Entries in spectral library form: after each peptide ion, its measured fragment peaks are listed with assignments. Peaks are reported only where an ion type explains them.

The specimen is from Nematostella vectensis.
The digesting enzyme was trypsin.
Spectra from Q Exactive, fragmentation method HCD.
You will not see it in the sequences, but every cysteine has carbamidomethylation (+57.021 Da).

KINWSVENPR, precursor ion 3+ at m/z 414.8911
86.097   84 imm. L/I
102.055   27 imm. E
136.590   3 y2++
159.092   21 imm. W
175.119   40 y1
214.192   4 a2
255.145   24 y2-NH3
272.172   50 y2
301.130   12 internal NW
356.230   5 b3
369.188   13 y3-NH3
386.215   54 y3
497.244   17 y4-H2O
515.257   100 y4
542.308   3 b4
601.344   5 a5
611.332   13 b5-H2O
612.316   9 b5-NH3
614.325   48 y5
629.343   17 b5
Certainty: confident, 99%

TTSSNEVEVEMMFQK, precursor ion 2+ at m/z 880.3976
129.102   100 y1-H2O
130.086   43 y1-NH3
147.113   25 y1
175.108   29 a2
185.092   25 b2-H2O
203.103   31 b2
244.092   13 internal NE
257.161   14 y2-H2O
258.144   20 y2-NH3
272.125   22 b3-H2O
275.171   19 y2
276.134   12 internal FQ
331.125   11 internal SNE
418.155   14 internal SSNE
422.240   41 y3
553.279   29 y4
603.228   14 b6-NH3
620.249   16 b6
684.320   35 y5
813.361   44 y6
912.431   41 y7
1023.462   10 y8-H2O
1041.473   78 y8
1140.542   54 y9
1269.586   23 y10
1383.638   13 y11
1470.659   12 y12
1557.698   23 y13
Certainty: confident, 99%

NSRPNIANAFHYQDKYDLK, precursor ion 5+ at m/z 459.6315
242.187   13 y2-H2O
260.197   100 y2
455.237   33 b4
514.584   7 y12+++
552.252   19 b5-NH3
569.280   8 b5
605.299   41 y9++
666.374   18 y5
678.832   34 y10++
714.350   30 y11++
771.370   40 y12++
806.892   8 y13++
1072.528   23 y8
Certainty: confident, 99%

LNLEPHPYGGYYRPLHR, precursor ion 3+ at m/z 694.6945
175.119   22 y1
200.140   7 a2
207.123   3 internal PH-CO
211.108   3 b2-NH3
228.134   53 b2
235.119   30 internal PH
331.197   2 y5-NH3++
341.220   13 b3
357.178   3 internal NLE
470.263   3 b4
522.314   4 y4
559.801   2 y9++
618.986   2 y15+++
681.346   3 y11-NH3++
689.853   70 y11++
704.376   2 b6
758.389   10 y12++
798.401   4 y13-NH3++
806.909   100 y13++
862.420   3 y14-H2O++
871.434   14 y14++
927.975   15 y15++
976.468   4 y16-NH3++
1361.681   3 y11-NH3
1378.724   2 y11
Certainty: confident, 99%

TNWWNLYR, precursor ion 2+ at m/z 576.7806
86.097   100 imm. L/I
87.056   11 imm. N
136.076   33 imm. Y
159.092   94 imm. W
175.119   46 y1
188.103   11 a2
198.087   9 b2-H2O
199.071   14 b2-NH3
216.098   89 b2
228.135   7 internal NL
338.181   23 y2
402.176   11 b3
451.267   15 y3
460.724   7 y6-NH3++
548.283   6 y4-NH3
565.309   65 y4
568.267   6 p-NH3++
734.358   7 y5-NH3
751.388   77 y5
937.466   56 y6
Certainty: confident, 99%

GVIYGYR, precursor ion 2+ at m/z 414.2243
72.081   11 imm. V
86.097   100 imm. L/I
129.102   33 a2
136.076   9 imm. Y
157.097   8 b2
158.092   1 y1-NH3
175.119   7 y1
249.160   5 internal IY-CO
270.181   3 b3
277.155   1 internal IY
395.204   14 y3
541.243   1 y4-NH3
558.267   20 y4
671.348   8 y5
Certainty: confident, 98%